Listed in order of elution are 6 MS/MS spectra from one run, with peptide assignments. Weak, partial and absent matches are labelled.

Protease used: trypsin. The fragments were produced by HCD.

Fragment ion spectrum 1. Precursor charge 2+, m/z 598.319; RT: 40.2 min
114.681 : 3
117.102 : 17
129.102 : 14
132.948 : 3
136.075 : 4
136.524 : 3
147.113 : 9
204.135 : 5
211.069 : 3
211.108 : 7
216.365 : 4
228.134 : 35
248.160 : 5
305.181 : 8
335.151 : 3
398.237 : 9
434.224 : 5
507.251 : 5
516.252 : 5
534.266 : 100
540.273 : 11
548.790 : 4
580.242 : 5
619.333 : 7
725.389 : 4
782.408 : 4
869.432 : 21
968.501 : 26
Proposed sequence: VQVSYK(+57.02)GETK
Probability: 0.70
Fragment annotation: 129.10 is y1-H2O; 136.08 is Imm-Y; 147.11 is y1; 211.11 is b2-NH3; 228.13 is b2; 248.16 is y2; 434.22 is y4; 540.27 is y9-NH3²⁺; 548.79 is y9²⁺; 619.33 is y5; 782.41 is y6; 869.43 is y7; 968.50 is y8

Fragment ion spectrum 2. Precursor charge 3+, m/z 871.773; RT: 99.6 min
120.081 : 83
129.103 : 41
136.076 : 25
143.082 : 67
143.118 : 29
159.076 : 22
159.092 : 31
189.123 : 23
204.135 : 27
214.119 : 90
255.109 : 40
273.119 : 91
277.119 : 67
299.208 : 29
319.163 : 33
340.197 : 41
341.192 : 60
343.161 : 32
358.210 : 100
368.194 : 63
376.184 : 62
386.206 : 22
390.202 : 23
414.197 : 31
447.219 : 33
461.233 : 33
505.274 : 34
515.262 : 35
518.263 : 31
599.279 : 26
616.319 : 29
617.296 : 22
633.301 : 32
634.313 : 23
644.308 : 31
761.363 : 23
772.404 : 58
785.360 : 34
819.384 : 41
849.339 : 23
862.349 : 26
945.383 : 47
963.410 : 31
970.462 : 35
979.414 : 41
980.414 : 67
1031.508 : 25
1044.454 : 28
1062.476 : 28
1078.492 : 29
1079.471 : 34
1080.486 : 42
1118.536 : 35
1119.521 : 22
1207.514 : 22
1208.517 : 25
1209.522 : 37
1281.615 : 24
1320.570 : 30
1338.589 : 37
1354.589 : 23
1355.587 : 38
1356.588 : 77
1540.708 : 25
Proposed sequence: M(+15.99)AKAAAIGIDLGTTYSC(+57.02)VGVFQHGK via the M+2 peak
Probability: 0.90
Fragment annotation: 120.08 is Imm-F; 129.10 is y1-H2O; 136.08 is Imm-Y; 204.14 is y2; 341.19 is y3; 616.32 is y5; 772.40 is y7; 1031.51 is y9; 1118.54 is y10; 1281.62 is y11; 1540.71 is y14

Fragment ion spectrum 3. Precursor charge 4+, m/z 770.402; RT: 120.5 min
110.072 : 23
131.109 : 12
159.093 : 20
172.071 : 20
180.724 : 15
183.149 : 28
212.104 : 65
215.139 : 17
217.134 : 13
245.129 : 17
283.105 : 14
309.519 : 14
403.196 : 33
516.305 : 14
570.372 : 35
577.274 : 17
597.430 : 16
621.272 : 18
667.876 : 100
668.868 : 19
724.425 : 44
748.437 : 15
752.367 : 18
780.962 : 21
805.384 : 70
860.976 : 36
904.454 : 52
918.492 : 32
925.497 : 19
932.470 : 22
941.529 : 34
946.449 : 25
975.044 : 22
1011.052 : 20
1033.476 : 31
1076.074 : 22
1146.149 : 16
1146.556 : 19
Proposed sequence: DGNASGTTLLEALDC(+57.02)ILPPTRPTDK(+57.02)PLR
Probability: 0.35
Fragment annotation: 570.37 is y4; 667.88 is y11²⁺; 724.43 is y12²⁺; 780.96 is y13²⁺; 860.98 is y14²⁺; 918.49 is y15²⁺; 975.04 is y16²⁺

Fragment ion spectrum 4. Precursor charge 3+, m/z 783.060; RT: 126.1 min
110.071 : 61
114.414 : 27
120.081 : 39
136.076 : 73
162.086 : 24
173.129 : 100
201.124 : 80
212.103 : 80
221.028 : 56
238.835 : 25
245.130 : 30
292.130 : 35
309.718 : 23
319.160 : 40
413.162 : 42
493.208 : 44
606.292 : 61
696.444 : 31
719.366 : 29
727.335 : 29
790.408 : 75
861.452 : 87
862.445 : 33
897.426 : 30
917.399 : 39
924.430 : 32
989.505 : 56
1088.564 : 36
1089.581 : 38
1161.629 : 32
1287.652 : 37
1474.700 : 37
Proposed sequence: SINPDEAVAYGAAVQAAVLM(+57.02)GDK
Probability: 0.35
Fragment annotation: 136.08 is Imm-Y; 173.13 is a2; 201.12 is b2; 212.10 is internal NP; 292.13 is internal AYG; 319.16 is y3; 413.16 is internal PDEA; 719.37 is y6; 727.34 is b7; 790.41 is y7; 861.45 is y8; 897.43 is b9; 989.51 is y9; 1088.56 is y10; 1287.65 is y13

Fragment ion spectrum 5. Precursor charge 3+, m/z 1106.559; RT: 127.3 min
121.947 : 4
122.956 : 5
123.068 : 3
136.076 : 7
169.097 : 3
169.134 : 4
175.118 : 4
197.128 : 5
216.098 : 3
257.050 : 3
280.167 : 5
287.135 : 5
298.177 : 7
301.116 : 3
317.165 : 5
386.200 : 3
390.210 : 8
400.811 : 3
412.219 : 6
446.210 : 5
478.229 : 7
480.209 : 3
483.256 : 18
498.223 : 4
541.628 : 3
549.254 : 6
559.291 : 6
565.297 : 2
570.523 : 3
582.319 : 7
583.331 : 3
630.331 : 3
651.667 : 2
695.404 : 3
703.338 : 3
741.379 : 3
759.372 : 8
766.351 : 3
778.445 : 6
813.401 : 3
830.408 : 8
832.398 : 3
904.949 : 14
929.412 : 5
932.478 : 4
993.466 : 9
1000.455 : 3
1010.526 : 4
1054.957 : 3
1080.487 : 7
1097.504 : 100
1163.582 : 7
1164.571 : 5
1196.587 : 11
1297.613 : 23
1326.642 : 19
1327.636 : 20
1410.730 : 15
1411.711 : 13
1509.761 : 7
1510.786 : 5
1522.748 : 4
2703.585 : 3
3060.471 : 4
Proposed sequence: (+57.02)-MKEIAEAYLGYPVTNAVITVPAYFNDSQR
Probability: 0.55
Alternative assignments: MK(+57.02)EIAEAYLGYPVTNAVITVPAYFNDSQR, probability 0.15
The peaks do not settle the modification site.
Fragment annotation for the leading candidate: 136.08 is Imm-Y; 169.10 is internal PA; 169.13 is internal PV-CO; 175.12 is y1; 197.13 is internal PV; 216.10 is internal TN; 280.17 is internal PVT-H2O; 287.14 is internal TNA; 298.18 is internal PVT; 317.17 is b2; 390.21 is y3; 412.22 is internal PVTN; 446.21 is b3; 483.26 is internal PVTNA; 549.25 is y9²⁺; 559.29 is b4; 630.33 is b5; 703.34 is b12-H2O²⁺; 759.37 is b6; 766.35 is y6; 830.41 is b7; 904.95 is b16²⁺; 929.41 is y7; 993.47 is b8; 1000.46 is y8; 1080.49 is y9-NH3; 1097.50 is y9; 1163.58 is b10; 1196.59 is y10; 1297.61 is y11; 1326.64 is b11; 1327.64 is b11 13C; 1509.76 is y13; 1522.75 is b13

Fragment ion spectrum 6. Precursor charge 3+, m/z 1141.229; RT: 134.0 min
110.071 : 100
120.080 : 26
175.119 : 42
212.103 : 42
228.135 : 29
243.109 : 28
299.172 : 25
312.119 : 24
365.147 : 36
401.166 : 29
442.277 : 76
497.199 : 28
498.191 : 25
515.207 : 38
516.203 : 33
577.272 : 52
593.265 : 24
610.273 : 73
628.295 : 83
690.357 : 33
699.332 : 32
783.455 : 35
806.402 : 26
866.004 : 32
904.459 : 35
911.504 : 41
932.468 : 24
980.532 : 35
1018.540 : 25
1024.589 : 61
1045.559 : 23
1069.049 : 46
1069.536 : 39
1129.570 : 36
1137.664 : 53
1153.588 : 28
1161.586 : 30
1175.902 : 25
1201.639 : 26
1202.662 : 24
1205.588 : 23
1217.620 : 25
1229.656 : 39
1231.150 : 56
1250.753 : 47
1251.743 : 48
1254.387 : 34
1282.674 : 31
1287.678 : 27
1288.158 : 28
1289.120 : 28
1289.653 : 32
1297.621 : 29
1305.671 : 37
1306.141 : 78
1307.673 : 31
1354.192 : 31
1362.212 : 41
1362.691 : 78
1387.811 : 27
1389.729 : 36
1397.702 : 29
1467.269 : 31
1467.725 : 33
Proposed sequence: (+42.01)-ETGANLAIC(+57.02)QWGFDDEANHLLLQNNLPAVR
Probability: 0.40
Fragment annotation: 110.07 is Imm-H; 120.08 is Imm-F; 175.12 is y1; 243.11 is internal GAN; 299.17 is internal ANL; 312.12 is b3-H2O; 401.17 is b4; 442.28 is y4; 497.20 is b5-H2O; 498.19 is b5-NH3; 515.21 is b5; 610.27 is b6-H2O; 628.30 is b6; 699.33 is b7; 783.46 is y7; 911.50 is y8; 1024.59 is y9; 1137.66 is y10; 1161.59 is y20²⁺; 1250.75 is y11; 1387.81 is y12; 1397.70 is y24²⁺